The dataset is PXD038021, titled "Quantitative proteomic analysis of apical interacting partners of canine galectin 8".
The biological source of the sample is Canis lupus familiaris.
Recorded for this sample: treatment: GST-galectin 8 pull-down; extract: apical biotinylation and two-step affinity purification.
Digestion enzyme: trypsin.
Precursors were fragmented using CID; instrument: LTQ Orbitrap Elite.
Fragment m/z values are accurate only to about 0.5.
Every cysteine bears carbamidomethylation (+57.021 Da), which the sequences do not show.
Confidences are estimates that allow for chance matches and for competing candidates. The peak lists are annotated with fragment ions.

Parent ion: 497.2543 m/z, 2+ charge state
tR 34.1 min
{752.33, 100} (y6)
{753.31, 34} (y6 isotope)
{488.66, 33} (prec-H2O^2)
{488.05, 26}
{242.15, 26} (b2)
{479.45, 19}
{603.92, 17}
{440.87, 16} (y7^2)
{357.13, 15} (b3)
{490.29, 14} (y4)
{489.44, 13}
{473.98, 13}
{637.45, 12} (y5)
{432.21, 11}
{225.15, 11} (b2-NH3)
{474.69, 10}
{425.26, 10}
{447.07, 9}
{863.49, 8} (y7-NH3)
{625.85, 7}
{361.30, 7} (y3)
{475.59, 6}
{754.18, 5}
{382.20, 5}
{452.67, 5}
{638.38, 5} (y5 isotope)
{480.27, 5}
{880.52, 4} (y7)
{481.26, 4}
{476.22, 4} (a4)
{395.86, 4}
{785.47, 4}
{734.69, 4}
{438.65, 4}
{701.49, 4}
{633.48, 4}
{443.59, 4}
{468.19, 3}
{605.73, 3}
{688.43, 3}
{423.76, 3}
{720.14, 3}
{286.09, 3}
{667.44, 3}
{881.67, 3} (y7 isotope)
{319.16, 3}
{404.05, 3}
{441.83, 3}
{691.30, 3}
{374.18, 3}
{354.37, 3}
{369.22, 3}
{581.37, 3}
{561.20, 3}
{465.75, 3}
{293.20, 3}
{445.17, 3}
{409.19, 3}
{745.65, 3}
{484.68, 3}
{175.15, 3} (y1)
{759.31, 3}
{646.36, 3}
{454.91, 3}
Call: IQDFESVR
Match confidence: 0.99
Mods: none | Molecular formula: C43H68N12O15 | Precursor mass error: +1.3 ppm | Matched intensity: 53% | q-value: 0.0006 | From protein: Adhesion G protein-coupled receptor F1 (ADGRF1, A0A8C0SKA0) | Organism: Canis lupus | Order not fixed by the main ion series: S6-V7